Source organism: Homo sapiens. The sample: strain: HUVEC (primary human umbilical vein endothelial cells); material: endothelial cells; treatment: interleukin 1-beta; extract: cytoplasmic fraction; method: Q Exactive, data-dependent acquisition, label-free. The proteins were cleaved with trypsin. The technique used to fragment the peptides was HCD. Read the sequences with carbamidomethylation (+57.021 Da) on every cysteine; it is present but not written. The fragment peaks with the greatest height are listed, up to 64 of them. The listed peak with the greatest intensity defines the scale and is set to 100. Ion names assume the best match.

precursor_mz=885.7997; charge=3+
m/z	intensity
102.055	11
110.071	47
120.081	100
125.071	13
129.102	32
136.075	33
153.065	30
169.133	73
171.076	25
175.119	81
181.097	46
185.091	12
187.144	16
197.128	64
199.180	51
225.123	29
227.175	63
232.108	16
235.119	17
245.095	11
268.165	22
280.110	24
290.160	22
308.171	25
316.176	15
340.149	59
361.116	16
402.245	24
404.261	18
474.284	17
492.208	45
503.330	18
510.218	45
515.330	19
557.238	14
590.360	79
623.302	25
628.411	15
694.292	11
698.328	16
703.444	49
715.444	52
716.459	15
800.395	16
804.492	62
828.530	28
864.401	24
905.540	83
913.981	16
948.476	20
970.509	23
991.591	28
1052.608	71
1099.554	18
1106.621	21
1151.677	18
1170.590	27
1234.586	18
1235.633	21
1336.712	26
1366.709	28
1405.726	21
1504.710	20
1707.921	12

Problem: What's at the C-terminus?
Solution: R, that is, arginine.

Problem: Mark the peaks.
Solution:
102.055 E immonium
110.071 H immonium
120.081 F immonium
175.119 y1
197.128 a2
225.123 b2
235.119 int. HP
308.171 int. GIH
340.149 b3
361.116 int. CAE
404.261 y3
503.330 y4
510.218 b5-H2O
557.238 int. PVCAE
590.360 y5
623.302 b6-H2O
698.328 b7
703.444 y6
804.492 y7
905.540 y8
913.981 y16-H2O²⁺
948.476 b9
1052.608 y9
1151.677 y10
1504.710 b14
1707.921 y15

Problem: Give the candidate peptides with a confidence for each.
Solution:
#1 [Gln->pyro-Glu]-QLDSTIGIHPVCAEVFTTLSVTKR (99%)

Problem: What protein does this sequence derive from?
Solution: Thioredoxin reductase 1, cytoplasmic (TXNRD1, Q16881), residues 614 to 637.